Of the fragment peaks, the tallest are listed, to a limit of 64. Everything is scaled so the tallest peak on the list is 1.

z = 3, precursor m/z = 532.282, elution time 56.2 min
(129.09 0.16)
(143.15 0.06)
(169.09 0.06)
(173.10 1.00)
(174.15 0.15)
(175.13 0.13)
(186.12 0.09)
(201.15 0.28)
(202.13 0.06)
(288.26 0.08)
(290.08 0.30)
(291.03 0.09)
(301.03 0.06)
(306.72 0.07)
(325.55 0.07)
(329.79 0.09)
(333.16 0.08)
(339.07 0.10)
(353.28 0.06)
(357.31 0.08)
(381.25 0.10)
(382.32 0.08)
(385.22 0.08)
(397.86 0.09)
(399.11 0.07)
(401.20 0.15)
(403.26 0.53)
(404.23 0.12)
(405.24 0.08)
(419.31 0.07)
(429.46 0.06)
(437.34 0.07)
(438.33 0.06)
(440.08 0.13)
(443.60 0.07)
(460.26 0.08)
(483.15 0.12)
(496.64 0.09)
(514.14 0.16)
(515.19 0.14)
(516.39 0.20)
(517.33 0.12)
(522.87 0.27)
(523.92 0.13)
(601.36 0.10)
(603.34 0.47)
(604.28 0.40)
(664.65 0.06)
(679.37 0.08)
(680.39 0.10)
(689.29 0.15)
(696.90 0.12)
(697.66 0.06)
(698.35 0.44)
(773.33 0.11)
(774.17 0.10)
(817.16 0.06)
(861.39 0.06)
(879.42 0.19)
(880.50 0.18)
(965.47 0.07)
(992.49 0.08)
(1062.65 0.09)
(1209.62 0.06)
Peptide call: SLGKFC(+57.02)EGLSILN(+0.98)R (prob. 99%)
Modified residues: carbamidomethylation on C6 and deamidation on N13; Chemical formula: C69H115N19O22S; Calculated mass: 1593.8185 Da; Backbone bonds with an ion: 10 of 13; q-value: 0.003; Order not fixed by the main ion series: S1-L2, G3-K4, C6-E7
Assigned peaks:
173.10 a2
403.26 y3
603.34 y5
698.35 y12(2+)
290.08 y2
201.15 b2
522.87 y9-H2O(2+)
516.39 y4
879.42 b8
175.13 y1
440.08 b8(2+)
404.23 y3 13C
773.33 y7
1062.65 y9
496.64 b9(2+)
385.22 y3-H2O
992.49 b9
1209.62 y10
861.39 b8-H2O

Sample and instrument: The sample material stems from Sus scrofa domesticus. Conditions of this sample: strain: Duroc; material: seminal plasma extracellular vesicles; method: nano-LC C18, Orbitrap Fusion Lumos, positive mode, data-dependent acquisition. Protease: trypsin. Ions fragmented via HCD. The fragment scans are low resolution (about ±0.5 m/z).